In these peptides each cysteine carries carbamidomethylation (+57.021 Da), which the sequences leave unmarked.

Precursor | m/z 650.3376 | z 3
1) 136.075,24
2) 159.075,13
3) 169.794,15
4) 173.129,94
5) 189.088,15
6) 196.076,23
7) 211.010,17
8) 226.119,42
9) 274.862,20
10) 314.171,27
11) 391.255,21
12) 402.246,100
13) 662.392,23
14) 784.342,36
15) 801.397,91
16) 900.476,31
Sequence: ENKDVVVQHVHFDGLGR - low
Marked peaks: internal DVV at 314.171, y4 at 402.246, y7 at 801.397, y8 at 900.476

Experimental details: The sample derives from Mus musculus. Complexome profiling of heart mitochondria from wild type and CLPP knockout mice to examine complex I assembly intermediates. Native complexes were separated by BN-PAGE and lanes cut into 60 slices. Sample details: material: heart mitochondria; extract: digitonin, BN-PAGE gel slices. Proteins were cut into peptides with trypsin. Note that the instrument was Q Exactive. Charge deconvolution was applied to those fragments whose charge was readable.